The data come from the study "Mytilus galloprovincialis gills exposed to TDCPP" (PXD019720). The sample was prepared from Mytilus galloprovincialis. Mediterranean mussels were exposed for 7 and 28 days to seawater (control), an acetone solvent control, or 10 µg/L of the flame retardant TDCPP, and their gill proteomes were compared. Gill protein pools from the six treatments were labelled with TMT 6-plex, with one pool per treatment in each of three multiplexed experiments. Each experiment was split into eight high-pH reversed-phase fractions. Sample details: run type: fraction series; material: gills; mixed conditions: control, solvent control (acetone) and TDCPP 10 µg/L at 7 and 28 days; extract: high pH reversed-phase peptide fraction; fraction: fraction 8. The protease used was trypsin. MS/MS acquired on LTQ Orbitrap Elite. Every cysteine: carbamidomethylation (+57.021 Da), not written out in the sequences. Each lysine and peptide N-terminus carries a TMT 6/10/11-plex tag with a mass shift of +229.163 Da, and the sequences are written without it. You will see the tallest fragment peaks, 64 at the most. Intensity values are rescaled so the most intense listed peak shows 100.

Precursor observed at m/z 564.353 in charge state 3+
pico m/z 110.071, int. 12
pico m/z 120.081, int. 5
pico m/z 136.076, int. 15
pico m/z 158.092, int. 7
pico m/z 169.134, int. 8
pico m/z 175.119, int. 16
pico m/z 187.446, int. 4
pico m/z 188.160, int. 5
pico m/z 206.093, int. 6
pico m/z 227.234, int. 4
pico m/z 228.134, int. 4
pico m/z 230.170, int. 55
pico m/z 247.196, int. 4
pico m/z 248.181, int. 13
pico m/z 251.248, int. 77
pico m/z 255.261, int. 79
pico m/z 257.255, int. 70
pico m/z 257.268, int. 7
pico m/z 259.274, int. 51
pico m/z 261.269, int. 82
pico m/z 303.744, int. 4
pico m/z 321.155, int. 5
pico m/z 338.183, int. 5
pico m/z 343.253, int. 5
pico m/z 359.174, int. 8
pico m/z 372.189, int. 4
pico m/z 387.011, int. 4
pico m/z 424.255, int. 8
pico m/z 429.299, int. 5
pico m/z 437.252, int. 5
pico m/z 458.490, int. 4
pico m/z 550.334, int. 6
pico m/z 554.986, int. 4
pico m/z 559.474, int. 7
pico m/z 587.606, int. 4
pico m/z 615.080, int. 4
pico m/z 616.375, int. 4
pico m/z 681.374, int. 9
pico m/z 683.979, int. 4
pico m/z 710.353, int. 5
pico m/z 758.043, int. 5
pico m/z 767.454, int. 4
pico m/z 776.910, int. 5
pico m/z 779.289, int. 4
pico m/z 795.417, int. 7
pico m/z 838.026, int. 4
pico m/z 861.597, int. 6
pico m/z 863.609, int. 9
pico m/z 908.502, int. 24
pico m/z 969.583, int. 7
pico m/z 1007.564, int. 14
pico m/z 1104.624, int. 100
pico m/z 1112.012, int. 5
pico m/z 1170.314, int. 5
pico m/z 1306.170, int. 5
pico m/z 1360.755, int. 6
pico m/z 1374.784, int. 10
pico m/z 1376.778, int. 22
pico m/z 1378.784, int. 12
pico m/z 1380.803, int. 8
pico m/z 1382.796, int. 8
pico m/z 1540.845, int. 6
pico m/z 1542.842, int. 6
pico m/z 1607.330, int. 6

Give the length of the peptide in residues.
It contains 10 residues.

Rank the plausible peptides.
KPVLNMLVYR
Estimated confidence: almost certain

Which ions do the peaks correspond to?
* 136.08 = imm. Y
* 158.09 = y1-17
* 175.12 = y1
* 230.17 = tag ion
* 321.16 = y2-17
* 338.18 = y2
* 359.17 = int. LNM
* 424.26 = int. PVLN
* 437.25 = y3
* 550.33 = y4
* 681.37 = y5
* 795.42 = y6
* 908.50 = y7
* 1007.56 = y8
* 1104.62 = y9